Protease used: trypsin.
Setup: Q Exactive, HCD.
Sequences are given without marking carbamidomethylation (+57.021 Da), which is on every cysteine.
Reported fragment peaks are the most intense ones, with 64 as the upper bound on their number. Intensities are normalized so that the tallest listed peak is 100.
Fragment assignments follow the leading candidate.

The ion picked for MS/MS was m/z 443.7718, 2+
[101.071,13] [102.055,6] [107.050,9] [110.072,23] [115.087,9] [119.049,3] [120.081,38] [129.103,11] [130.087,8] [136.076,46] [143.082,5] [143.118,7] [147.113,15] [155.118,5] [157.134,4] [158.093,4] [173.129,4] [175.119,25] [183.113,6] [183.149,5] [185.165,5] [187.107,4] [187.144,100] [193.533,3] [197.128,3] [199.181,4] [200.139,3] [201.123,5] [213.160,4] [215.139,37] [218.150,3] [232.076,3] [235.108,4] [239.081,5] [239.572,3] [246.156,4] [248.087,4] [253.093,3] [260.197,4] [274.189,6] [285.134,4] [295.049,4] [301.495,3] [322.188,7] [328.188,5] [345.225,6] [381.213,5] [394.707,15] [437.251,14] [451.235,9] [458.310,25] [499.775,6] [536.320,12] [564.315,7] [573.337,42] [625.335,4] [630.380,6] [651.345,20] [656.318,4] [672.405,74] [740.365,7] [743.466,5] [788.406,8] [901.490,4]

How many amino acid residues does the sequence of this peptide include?
It contains 8 residues.

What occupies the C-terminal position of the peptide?
R, arginine.

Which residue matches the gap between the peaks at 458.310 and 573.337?
Taking the difference yields 115.027, in agreement with aspartate (D), residue mass 115.027.

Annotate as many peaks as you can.
y1 = 175.12 | y2 = 246.16 | y3 = 345.23 | y4 = 458.31 | y5 = 573.34 | y6 = 672.41 | b2 = 215.14 | y1-NH3 = 158.09 | b2-H2O = 197.13 | a2 = 187.14 | int. LV-CO = 185.17 | int. LV = 213.16 | int. LVD = 328.19

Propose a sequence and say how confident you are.
TLVDLVAR
Probability correct: 0.99
Next best: none close

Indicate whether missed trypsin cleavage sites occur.
None present.

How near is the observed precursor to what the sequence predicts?
Theory gives m/z 443.7715; the error is then +0.8 ppm.